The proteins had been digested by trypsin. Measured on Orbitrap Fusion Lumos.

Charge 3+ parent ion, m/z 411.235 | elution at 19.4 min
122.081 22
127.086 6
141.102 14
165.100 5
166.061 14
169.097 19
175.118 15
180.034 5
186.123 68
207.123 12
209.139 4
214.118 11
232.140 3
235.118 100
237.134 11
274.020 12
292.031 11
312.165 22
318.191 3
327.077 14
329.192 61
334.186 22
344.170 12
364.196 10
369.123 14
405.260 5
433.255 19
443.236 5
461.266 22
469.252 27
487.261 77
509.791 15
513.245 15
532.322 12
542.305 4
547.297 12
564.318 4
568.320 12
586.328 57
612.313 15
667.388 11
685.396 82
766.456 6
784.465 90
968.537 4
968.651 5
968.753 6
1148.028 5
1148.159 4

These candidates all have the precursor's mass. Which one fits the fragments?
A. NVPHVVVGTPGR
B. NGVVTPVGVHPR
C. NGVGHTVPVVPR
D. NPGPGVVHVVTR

Chosen: A (NVPHVVVGTPGR). The matched b and y ions number 12 for A, 3 for B, 2 for C and 2 for D.

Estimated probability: 99%
Explained peaks: y3++ 165.100, y1 175.118, a2 186.123, PH-CO internal 207.123, HV-CO internal 209.139, b2 214.118, y2 232.140, PH internal 235.118, HV internal 237.134, y3-NH3 312.165, y3 329.192, VPH internal 334.186, VPHV internal 433.255, y9++ 461.266, y5-H2O 469.252, y5 487.261, y10++ 509.791, PHVVV internal 532.322, b5 547.297, y6-H2O 568.320, y6 586.328, y7-H2O 667.388, y7 685.396, y8-H2O 766.456, y8 784.465